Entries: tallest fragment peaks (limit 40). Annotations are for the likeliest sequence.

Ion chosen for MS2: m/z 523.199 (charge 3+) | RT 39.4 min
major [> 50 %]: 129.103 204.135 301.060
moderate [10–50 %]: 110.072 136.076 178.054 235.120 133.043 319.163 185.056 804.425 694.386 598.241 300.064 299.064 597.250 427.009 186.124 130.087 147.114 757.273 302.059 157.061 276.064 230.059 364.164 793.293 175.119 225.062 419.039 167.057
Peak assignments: 147.11 [y1 +K]; 204.14 [y2 +G]; 319.16 [y3 +D]; 597.25 [y5 +YD]; 757.27 [y6 +C(cam)]; 598.24 [y10++]; 276.06 [b2 +C(cam)D]; 129.10 [y1-H2O]; 130.09 [y1-NH3]; 186.12 [y2-H2O]; 793.29 [b7-H2O]; 133.04 [a1]; 235.12 [int(PH)]; 364.16 [int(PHE)]; 110.07 [imm. H]; 136.08 [imm. Y]
ID: C(cam)DPHEATC(cam)YDDGK, probability 0.99
PTMs: carbamidomethylation on C1 and carbamidomethylation on C8
Molecular formula: C62H90N18O26S2
Backbone bonds with an ion: 7 of 12
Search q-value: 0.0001
Precursor neutral mass: 1566.575 Da
Stretches of unproven order: C1-D2, H4-T7, Y9-D10

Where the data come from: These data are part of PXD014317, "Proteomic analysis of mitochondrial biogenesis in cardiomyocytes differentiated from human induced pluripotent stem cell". Species in the dataset: Homo sapiens and Mus musculus. Conditions of this sample: material: iPSC-derived cardiomyocytes; time: day 39 of differentiation; extract: mitochondria-enriched protein extract. The proteins underwent trypsin digestion. Data were collected on Q Exactive.